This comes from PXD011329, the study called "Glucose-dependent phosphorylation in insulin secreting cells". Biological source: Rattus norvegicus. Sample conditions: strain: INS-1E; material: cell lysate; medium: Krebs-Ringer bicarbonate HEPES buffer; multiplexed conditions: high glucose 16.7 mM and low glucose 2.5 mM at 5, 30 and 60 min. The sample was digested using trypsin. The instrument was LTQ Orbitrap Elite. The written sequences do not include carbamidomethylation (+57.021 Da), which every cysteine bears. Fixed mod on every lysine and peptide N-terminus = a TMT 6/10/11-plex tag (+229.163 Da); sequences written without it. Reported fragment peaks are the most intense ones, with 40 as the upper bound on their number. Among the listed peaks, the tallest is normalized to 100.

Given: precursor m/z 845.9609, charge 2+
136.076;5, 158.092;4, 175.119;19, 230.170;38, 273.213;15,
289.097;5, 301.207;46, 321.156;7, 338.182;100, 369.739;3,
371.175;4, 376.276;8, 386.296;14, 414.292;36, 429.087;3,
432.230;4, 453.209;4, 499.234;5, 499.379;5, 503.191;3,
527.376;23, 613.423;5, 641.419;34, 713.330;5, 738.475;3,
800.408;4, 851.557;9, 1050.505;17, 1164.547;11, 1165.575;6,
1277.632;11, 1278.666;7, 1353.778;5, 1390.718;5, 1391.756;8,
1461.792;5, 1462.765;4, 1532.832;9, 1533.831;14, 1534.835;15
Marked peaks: y1 = 175.119, y2 = 338.182, y3 = 453.209, y8 = 1050.505, y9 = 1164.547, y10 = 1277.632, y11 = 1390.718, b1 = 301.207, b2 = 414.292, b3 = 527.376, b4 = 641.419, b5 = 738.475, b6 = 851.557, y1-17 = 158.092, y2-17 = 321.156, a1 = 273.213, a2 = 386.296, a3 = 499.379, a4 = 613.423, internal CQ = 289.097, internal PLC = 371.175, internal PLCQ = 499.234, internal CQVD = 503.191, internal PLCQVD = 713.330, imm(Y) = 136.076, cleaved tag = 230.170
Ranking:
1) AILNPLCQVDYR, 0.99
PTMs: only the fixed ones
Intensity explained: 82%
Cleavages seen: 9 of 11
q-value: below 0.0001
Residues whose order the peaks leave open: C7-V9